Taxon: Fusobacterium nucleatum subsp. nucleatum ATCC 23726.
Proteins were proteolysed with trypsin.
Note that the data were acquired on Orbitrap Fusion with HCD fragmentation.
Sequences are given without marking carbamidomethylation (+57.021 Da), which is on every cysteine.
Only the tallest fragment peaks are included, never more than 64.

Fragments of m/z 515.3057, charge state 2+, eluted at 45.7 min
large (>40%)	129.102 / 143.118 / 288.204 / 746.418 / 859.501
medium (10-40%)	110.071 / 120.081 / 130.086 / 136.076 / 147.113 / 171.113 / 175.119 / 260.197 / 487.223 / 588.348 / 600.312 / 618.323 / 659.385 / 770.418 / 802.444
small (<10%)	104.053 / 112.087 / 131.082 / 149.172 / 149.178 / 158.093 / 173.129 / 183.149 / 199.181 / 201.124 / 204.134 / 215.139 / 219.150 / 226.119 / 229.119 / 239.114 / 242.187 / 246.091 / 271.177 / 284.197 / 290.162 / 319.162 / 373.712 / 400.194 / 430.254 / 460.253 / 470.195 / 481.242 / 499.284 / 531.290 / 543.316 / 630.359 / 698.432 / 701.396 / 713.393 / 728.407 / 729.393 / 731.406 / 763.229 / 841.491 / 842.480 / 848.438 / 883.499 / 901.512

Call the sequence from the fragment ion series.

Precursor record: m/z 515.3057 | charge 2+ | neutral mass 1028.597 Da.

Series: y; read from: C-terminus; start: water plus a proton (19.018):
y1 147.113: +128.095 = K
y2 260.197: +113.084 = L/I
y 588.348: +328.151 = an open gap
y 659.385: +71.037 = A
y 746.418: +87.033 = S
y 859.501: +113.083 = L/I
Last y -> MH+ (whole peptide): 170.10 = a gap that fits A + V, or G + L/I (order open)

For the b series, read from the N-terminus and start from a proton (1.007):
b2 171.113: +170.106 = a gap that fits A + V, or G + L/I (order open)
b3 284.197: +113.084 = L/I
b 499.284: +215.087 = a gap that fits N + T, or Q + S (order open)
b 770.418: +271.134 = a gap that fits D + R (order open)
b 883.499: +113.081 = L/I
Last b ion to MH+ minus water: 128.09 = K

Joining the ladders at b 499.284 and y 588.348: 57.02 = G

Together the steps give <gap 170.106>LSAG<gap 271.134>LK, with each open stretch written as its mass. Read L as L or I.

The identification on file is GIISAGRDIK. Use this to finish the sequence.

GI accounts for the 170.106 gap (calc. 170.106).
RD accounts for the 271.134 gap (calc. 271.128).
Total: 1028.598 Da calculated, 1028.597 Da from the precursor.

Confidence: 0.99
Assigned peaks: {"112.087": "Imm-R-17", "129.102": "y1-18", "130.086": "y1-17", "143.118": "a2", "147.113": "y1", "171.113": "b2", "173.129": "internal IS-28", "201.124": "internal IS", "229.119": "internal DI", "242.187": "y2-18", "260.197": "y2", "284.197": "b3", "373.712": "y7^2+", "400.194": "internal AGRD", "430.254": "y8^2+", "499.284": "b6", "588.348": "y5", "659.385": "y6", "728.407": "y7-18", "729.393": "y7-17", "746.418": "y7", "770.418": "b8", "841.491": "y8-18", "842.480": "y8-17", "859.501": "y8", "883.499": "b9"}